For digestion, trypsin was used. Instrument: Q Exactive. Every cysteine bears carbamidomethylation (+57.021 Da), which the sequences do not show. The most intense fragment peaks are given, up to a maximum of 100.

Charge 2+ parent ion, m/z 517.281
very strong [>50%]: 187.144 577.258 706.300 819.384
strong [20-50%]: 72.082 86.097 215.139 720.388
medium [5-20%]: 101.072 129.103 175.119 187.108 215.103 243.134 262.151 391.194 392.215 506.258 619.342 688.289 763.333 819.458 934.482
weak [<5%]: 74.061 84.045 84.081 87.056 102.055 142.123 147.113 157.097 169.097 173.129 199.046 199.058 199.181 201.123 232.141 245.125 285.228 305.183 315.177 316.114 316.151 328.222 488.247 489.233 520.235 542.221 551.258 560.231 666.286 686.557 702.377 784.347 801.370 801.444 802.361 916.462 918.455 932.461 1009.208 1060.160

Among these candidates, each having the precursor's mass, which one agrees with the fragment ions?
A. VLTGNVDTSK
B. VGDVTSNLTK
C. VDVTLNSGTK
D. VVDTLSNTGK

C. Series b and y, matched ions: 2 for A, 3 for B, 9 for C and 6 for D.

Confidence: 0.99
Annotated peaks: [(72.082, "imm. V"), (74.061, "imm. T"), (84.081, "imm. K-NH3"), (86.097, "imm. L/I"), (87.056, "imm. N"), (129.103, "y1-H2O"), (147.113, "y1"), (187.108, "a2"), (215.103, "b2"), (305.183, "y3"), (316.151, "internal-DVT"), (392.215, "y4"), (488.247, "y5-H2O"), (489.233, "y5-NH3"), (506.258, "y5"), (619.342, "y6"), (702.377, "y7-H2O"), (720.388, "y7"), (801.444, "y8-H2O"), (819.458, "y8"), (934.482, "y9")]
Likely interfering peptide: TLLEGEESR, charge 2, m/z 517.26; its peaks: y1 175.119, b2 215.139, y2 262.151, b3 328.222, y3 391.194, y4 520.235, y5 577.258, y6 706.300, y7 819.384